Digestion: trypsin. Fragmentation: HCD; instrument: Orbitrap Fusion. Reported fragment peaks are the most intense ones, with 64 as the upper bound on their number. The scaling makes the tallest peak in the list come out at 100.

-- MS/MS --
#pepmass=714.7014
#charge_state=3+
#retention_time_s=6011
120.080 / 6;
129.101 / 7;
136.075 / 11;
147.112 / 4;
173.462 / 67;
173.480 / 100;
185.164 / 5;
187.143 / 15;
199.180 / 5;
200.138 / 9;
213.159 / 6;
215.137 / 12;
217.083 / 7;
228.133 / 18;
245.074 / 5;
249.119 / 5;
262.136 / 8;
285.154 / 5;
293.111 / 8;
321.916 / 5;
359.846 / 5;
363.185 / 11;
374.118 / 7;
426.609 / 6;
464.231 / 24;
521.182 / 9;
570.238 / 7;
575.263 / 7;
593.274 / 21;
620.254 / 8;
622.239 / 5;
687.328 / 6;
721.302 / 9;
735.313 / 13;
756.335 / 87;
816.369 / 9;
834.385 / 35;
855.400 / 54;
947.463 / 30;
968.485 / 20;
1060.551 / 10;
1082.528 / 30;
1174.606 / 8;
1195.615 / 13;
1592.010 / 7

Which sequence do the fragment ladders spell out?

With a charge of 3+, the precursor at m/z 714.7014 amounts to 2141.082 Da as a neutral molecule.

Series: y; read from: C-terminus; start: water plus a proton (19.018):
y1 147.112: +128.094 = K
y2 262.136: +115.024 = D
y3 363.185: +101.049 = T
y4 464.231: +101.046 = T
y5 593.274: +129.043 = E
y6 756.335: +163.061 = Y
y7 855.400: +99.065 = V
y8 968.485: +113.085 = L/I
y9 1082.528: +114.043 = N
y10 1195.615: +113.087 = L/I
Mass difference, last y ion to MH+: 946.47 = an unread stretch

b ladder (N-terminus first), start = proton (1.007):
b2 215.137: +214.130 = a gap consistent with L/I + T
b(n) 735.313: +520.176 = an unread stretch
b(n) 834.385: +99.072 = V
b(n) 947.463: +113.078 = L/I
b(n) 1060.551: +113.088 = L/I
b(n) 1174.606: +114.055 = N

From these steps alone: {214.130}{520.176}VLLNLVYETTDK. L = Leu or Ile.

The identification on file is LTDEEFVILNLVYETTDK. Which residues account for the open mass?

- LT: calculated 214.132, observed 214.130
- DEEF: calculated 520.181, observed 520.176
Calculated mass 2141.078 Da; observed 2141.082 Da.

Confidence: 99%
Fragment assignments:
immonium F 120.080
y1-H2O 129.101
immonium Y 136.075
y1 147.112
VI-CO internal 185.164
a2 187.143
LN-CO internal 200.138
VI internal 213.159
b2 215.137
LN internal 228.133
DE internal 245.074
y2 262.136
YE internal 293.111
y3 363.185
DEE internal 374.118
y4 464.231
DEEF internal 521.182
b5-H2O 570.238
y5-H2O 575.263
y5 593.274
b6 735.313
y6 756.335
b7-H2O 816.369
b7 834.385
y7 855.400
b8 947.463
y8 968.485
b9 1060.551
y9 1082.528
b10 1174.606
y10 1195.615